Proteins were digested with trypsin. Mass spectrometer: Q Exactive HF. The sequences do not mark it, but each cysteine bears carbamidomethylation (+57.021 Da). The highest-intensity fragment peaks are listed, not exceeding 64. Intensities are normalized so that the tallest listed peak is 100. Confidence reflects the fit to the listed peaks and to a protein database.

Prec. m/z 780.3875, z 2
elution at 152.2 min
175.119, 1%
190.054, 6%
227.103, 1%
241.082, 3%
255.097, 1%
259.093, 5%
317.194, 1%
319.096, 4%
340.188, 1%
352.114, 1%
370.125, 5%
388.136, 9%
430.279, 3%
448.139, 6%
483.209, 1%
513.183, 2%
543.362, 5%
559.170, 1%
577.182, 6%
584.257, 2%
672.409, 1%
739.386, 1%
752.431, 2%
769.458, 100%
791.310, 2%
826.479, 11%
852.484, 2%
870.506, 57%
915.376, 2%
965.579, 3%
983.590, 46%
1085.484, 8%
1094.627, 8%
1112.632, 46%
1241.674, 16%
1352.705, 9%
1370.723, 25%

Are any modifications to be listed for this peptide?
Yes. Modification list: acetylation on the N-terminus and oxidation on M1.

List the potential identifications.
(ac)-M(ox)EEELTPEILAAR (99%)

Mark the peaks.
y7 (769.46) | y8 (870.51) | y10 (1112.63) | y9 (983.59) | y12 (1370.72) | y11 (1241.67) | int. EEE (388.14) | y12-H2O (1352.71) | y10-H2O (1094.63) | b4 (577.18) | b3 (448.14) | b1 (190.05) | y5 (543.36) | int. EEE-H2O (370.13) | int. EE (259.09) | b2 (319.10) | y9-H2O (965.58) | int. EE-H2O (241.08) | y4 (430.28) | b4-CH4SO (513.18) | y7-NH3 (752.43) | b6 (791.31) | y6 (672.41) | y3 (317.19) | int. PEI (340.19) | b2-CH4SO (255.10) | b4-H2O (559.17) | y1 (175.12) | int. PE (227.10)

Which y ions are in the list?
y1, y3, y4, y5, y6, y7, y8, y9, y10, y11 and y12.

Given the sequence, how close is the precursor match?
Using the theoretical m/z of 780.3847, one obtains an error of +3.6 ppm.

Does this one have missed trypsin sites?
None were missed.